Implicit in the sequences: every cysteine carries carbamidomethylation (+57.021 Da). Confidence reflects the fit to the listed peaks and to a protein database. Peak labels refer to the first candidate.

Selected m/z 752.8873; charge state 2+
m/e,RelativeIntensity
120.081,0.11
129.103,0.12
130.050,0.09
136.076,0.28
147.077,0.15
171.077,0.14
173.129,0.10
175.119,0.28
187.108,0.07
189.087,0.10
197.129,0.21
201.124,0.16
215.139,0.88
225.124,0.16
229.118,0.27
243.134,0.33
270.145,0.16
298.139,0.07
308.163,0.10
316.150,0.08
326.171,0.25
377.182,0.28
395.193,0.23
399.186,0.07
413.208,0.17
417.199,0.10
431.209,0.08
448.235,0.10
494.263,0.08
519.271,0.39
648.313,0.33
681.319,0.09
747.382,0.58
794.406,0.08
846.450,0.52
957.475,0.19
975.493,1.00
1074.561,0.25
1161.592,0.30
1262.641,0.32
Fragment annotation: 171.077 (TS-H2O internal), 175.119 (y1), 187.108 (SV internal), 189.087 (TS internal), 201.124 (VE-CO internal), 215.139 (a2), 225.124 (b2-H2O), 229.118 (VE internal), 243.134 (b2), 298.139 (SVE-H2O internal), 316.150 (SVE internal), 326.171 (b3-H2O), 413.208 (b4-H2O), 417.199 (TSVE internal), 431.209 (b4), 448.235 (y3), 519.271 (y4), 648.313 (y5), 747.382 (y6), 846.450 (y7), 957.475 (y8-H2O), 975.493 (y8), 1074.561 (y9), 1161.592 (y10), 1262.641 (y11)
First choice: EITSVEVVEACIR
Certainty: high, 99%
Also possible: none close
Modifications: only the fixed ones
Molecular formula: C63H109N17O23S
Monoisotopic mass: 1503.7603 Da
Precursor mass error: -0.2 ppm
Explained intensity: 77%
Residues the ladder does not order: E1-I2, C11-I12

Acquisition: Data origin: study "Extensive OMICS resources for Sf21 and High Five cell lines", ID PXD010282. Organisms in this study: Spodoptera frugiperda and Trichoplusia ni. Recorded for this sample: strain: Sf21; material: cells; extract: tryptic peptides, high pH reversed-phase prefractionated; method: MaxQuant Andromeda peak list, HCD FTMS. Digestion protease: trypsin. These are deconvoluted peaks, so an ion of higher charge, the precursor included, can appear at its 1+ m/z.